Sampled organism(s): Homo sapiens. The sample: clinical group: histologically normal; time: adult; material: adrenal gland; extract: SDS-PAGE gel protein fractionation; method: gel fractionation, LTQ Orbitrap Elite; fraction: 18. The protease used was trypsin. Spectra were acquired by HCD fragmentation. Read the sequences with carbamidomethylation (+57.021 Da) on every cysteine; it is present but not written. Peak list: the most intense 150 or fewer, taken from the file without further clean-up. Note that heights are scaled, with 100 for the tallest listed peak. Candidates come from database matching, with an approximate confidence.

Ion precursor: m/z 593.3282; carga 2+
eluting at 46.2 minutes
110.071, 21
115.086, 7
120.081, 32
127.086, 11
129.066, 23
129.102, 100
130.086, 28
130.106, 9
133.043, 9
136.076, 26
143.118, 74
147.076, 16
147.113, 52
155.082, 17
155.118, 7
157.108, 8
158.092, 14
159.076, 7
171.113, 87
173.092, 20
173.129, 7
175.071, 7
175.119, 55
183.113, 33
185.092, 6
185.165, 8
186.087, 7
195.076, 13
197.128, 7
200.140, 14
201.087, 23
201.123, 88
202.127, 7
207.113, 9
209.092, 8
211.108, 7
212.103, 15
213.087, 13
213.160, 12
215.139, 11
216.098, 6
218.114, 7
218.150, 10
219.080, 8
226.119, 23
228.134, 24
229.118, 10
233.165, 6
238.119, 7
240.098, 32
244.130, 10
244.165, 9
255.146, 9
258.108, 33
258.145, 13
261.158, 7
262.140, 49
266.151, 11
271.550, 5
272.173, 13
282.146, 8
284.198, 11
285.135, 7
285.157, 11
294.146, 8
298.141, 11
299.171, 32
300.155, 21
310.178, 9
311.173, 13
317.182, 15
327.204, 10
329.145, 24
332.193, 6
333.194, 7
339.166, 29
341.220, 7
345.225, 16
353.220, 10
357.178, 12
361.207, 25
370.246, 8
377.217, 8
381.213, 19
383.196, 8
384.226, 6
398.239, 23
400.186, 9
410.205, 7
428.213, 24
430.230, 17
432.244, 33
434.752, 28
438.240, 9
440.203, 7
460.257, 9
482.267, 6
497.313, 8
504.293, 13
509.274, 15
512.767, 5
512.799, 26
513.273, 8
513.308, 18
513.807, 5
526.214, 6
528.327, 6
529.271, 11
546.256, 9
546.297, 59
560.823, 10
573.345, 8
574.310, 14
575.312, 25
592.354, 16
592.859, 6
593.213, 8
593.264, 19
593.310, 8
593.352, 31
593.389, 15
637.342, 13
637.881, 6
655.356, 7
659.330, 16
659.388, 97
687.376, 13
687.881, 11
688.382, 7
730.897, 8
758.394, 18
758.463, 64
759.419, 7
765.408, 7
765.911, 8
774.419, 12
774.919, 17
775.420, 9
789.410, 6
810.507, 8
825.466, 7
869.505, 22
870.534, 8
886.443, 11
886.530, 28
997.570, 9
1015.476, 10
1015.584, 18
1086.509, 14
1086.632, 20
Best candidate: VAEQVLNAVN[Deamidated]K
Estimated probability: 99%
Formula: C51H88N14O18
Calculated mass: 1184.6401 Da
Precursor error: +1.5 ppm
Backbone bonds with an ion: 7 of 10
Protein: Retinoid-inducible serine carboxypeptidase (SCPEP1, Q9HB40)
Location: 233-243
Peak assignments: y1-H2O = 129.102, y1-NH3 = 130.086, y1-H2O isotope = 130.106, a2 = 143.118, y1 = 147.113, b2 = 171.113, y2-H2O = 244.130, y2 = 262.140, b3-H2O = 282.146, int. NAV = 285.157, int. LNA = 299.171, b3 = 300.155, int. VLN = 327.204, int. AEQ = 329.145, int. EQV-H2O = 339.166, int. QVL = 341.220, int. EQV = 357.178, y3 = 361.207, int. VLNA = 398.239, int. NAVN[Deamidated] = 400.186, b4-H2O = 410.205, b4 = 428.213, y4 = 432.244, b5-H2O = 509.274